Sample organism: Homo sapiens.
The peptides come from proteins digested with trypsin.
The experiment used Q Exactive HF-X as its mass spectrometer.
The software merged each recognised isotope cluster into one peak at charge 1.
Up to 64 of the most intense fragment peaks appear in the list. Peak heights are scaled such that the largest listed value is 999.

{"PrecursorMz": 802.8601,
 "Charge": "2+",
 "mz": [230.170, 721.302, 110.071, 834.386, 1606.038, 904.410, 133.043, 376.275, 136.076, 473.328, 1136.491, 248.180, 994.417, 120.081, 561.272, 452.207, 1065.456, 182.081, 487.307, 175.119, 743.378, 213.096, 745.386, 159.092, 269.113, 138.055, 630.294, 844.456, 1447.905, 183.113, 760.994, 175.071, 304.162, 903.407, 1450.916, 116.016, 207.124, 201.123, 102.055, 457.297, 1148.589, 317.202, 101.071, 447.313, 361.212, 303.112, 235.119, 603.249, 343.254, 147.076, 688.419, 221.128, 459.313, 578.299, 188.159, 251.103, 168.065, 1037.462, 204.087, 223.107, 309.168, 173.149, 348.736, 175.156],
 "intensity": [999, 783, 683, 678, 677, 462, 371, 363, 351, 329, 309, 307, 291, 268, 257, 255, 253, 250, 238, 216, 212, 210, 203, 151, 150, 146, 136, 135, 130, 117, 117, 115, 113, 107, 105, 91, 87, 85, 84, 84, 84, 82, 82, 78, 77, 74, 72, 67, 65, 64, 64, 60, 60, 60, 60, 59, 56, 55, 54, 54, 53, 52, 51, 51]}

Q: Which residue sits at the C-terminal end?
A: The residue is tyrosine (Y).

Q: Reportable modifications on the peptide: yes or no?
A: Yes, the following: a TMT 6/10/11-plex tag on the N-terminus, carbamidomethylation on C4 and carbamidomethylation on C6.

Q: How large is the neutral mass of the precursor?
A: 1603.706 Da [(m/z − 1.00728) × 2].

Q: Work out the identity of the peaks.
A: imm E 102.06; imm C(cam) 133.04; imm Y 136.08; y(1) 182.08; tag ion 230.17; y(2)-18 251.10; y(2) 269.11; internal C[+57.0215]AA 303.11; b(1) 317.20; b(3) 561.27; b(4) 721.30; b(5) 834.39; b(6) 994.42; a(7) 1037.46; b(7) 1065.46; b(8) 1136.49

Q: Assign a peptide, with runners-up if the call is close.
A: [+229.1629]-SEDC[+57.0215]LC[+57.0215]AALSSY
Match confidence: 99%
Next best: -

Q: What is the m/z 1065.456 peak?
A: The peak at m/z 1065.456 belongs to b(7), i.e. the first 7 residues (SEDCLCA), charge 1+.

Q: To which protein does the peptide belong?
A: Mucin-5AC (MUC5AC, P98088), residues 667 to 678 (not unique: other genes encoding it, 1).

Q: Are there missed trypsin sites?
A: No site was missed.